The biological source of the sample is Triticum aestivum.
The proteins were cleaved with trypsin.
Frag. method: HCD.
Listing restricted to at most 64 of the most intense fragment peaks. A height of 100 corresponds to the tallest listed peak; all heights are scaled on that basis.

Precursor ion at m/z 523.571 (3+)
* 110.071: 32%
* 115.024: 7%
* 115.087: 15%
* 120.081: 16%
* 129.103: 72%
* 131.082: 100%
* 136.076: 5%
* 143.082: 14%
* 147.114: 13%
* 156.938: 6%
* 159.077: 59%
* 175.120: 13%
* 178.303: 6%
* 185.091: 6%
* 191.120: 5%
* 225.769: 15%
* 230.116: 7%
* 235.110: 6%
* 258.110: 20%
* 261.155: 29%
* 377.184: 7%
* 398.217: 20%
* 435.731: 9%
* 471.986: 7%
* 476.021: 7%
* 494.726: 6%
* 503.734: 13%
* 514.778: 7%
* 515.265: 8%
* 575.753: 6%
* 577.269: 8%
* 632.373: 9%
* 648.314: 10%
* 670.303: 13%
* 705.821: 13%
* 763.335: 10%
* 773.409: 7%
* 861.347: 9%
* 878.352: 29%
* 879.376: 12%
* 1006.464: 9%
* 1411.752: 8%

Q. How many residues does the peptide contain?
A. 14 amino acid residues.

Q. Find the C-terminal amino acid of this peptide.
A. That is lysine (K).

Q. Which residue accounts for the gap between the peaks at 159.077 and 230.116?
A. The spacing of 71.039 matches alanine (A), whose residue mass is 71.037.

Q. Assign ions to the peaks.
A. 110.071 = immonium H, 115.087 = int AA-CO, 120.081 = immonium F, 129.103 = y1-H2O, 131.082 = y2++, 136.076 = immonium Y, 143.082 = int AA, 147.114 = y1, 159.077 = b2, 230.116 = b3, 258.110 = int AAD, 261.155 = y2, 398.217 = y3, 494.726 = y8-H2O++, 503.734 = y8++, 577.269 = y9++, 648.314 = y5, 670.303 = y11++, 705.821 = y12++, 763.335 = y6, 861.347 = y7-NH3, 1006.464 = y8

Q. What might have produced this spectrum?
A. SAAADFKDDSYHNK
Conf.: 99%

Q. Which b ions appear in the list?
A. b2 and b3.

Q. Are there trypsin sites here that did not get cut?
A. After K7; 1 in total.

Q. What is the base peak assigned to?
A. The peak at m/z 131.082 comes from y2++, that is, the last 2 residues (NK), charge 2+.